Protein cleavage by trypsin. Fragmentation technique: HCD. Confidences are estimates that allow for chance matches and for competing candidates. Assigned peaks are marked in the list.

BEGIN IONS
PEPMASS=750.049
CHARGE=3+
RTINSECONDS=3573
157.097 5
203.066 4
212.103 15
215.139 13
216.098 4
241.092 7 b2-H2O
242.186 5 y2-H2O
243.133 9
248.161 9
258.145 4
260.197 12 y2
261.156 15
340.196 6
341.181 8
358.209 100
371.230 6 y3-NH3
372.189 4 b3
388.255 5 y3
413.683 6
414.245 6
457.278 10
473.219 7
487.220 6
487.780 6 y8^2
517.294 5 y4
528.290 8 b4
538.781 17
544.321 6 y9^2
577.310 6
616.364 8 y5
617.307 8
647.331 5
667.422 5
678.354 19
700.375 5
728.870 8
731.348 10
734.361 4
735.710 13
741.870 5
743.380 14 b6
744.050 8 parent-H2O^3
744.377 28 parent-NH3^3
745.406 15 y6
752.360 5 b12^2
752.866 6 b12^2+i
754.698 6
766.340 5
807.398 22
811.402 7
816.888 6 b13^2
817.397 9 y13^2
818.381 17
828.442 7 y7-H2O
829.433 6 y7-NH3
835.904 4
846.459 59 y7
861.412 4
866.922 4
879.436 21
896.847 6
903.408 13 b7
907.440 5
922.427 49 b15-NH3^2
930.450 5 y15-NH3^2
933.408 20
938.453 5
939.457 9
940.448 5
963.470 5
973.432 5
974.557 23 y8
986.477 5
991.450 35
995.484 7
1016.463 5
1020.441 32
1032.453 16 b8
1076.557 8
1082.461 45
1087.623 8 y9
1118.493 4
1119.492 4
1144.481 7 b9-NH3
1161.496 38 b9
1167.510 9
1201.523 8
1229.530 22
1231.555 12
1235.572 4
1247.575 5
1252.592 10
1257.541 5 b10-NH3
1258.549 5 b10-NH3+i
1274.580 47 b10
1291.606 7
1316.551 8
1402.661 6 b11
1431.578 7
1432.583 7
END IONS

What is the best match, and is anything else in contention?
{"[+43.0058]-SQIRSQC[+57.0215]EELKTEVEQLK": 0.99}